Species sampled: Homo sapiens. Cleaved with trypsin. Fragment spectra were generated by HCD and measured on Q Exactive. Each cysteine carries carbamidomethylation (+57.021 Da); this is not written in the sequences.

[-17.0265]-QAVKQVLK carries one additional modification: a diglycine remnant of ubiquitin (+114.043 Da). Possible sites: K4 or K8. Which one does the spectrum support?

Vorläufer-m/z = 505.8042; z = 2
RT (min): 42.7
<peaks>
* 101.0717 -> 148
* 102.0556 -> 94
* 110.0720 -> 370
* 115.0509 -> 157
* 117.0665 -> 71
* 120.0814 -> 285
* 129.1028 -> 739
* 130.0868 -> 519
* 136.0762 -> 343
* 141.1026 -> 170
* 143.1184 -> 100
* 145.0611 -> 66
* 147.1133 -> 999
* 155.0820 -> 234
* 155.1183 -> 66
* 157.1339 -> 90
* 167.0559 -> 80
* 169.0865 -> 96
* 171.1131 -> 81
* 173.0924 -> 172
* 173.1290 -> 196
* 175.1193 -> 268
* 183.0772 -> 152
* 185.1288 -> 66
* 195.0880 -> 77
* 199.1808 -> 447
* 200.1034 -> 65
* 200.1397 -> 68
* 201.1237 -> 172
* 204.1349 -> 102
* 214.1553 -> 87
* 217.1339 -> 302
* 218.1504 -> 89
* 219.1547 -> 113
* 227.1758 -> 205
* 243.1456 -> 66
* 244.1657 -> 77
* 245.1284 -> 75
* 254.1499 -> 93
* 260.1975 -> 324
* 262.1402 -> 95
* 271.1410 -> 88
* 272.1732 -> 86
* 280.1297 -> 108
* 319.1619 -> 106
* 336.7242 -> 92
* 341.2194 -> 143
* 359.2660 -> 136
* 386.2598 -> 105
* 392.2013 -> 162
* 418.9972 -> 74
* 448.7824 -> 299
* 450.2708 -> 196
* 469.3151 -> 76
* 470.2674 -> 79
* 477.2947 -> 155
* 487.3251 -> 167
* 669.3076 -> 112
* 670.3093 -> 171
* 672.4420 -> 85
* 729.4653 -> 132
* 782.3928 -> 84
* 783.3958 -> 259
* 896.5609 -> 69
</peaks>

A modification at K4 accounts for y1 at 147.1133, y2 at 260.1975 and y4 at 487.3251, whereas one at K8 does not. Site: K4. Peptide: [-17.0265]-QAVK[+114.0429]QVLK.

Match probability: 0.99
Peak labels: 101.0717 -> Imm-Q, 129.1028 -> y1-H2O, 130.0868 -> y1-NH3, 147.1133 -> y1, 155.0820 -> a2, 183.0772 -> b2, 244.1657 -> y4^2+, 254.1499 -> a3, 260.1975 -> y2, 341.2194 -> int. QVL, 359.2660 -> y3, 469.3151 -> y4-H2O, 487.3251 -> y4, 729.4653 -> y5